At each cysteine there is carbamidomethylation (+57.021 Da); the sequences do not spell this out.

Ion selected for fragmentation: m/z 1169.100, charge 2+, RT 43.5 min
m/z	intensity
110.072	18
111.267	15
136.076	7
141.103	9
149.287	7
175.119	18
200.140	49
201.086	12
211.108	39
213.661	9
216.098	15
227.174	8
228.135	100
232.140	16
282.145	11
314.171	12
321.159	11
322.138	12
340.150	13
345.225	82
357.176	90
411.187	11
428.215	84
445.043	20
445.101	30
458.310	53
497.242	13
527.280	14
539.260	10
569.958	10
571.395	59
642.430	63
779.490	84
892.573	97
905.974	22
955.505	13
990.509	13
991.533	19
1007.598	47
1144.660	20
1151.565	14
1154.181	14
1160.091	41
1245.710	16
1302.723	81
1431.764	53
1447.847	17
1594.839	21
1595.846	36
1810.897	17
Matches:
1. NLEAVN[Deamidated]TYEGTHDIHALILGR, probability 65%
2. NLEAVNTYEGTHDIHALILGR picked at isotope +1, probability 35%
Source protein: Glutaryl-CoA dehydrogenase, mitochondrial (GCDH, Q92947); Organism: Homo sapiens; Measured neutral mass: 2336.185 Da
What each peak is under the best match: [(110.07, "imm H"), (136.08, "imm Y"), (175.12, "y1"), (200.14, "a2"), (201.09, "internal EA"), (211.11, "b2-NH3"), (227.17, "internal LI"), (228.14, "b2"), (232.14, "y2"), (314.17, "internal LEA"), (340.15, "b3-NH3"), (345.23, "y3"), (357.18, "b3"), (411.19, "b4-NH3"), (428.22, "b4"), (458.31, "y4"), (527.28, "b5"), (571.40, "y5"), (642.43, "y6"), (779.49, "y7"), (892.57, "y8"), (955.51, "y17++"), (1007.60, "y9"), (1144.66, "y10"), (1160.09, "prec-H2O++"), (1245.71, "y11"), (1302.72, "y12"), (1431.76, "y13"), (1594.84, "y14"), (1595.85, "y14 iso1"), (1810.90, "y16")]

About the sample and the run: The analysed material came from Homo sapiens. Fragmentation mode: HCD.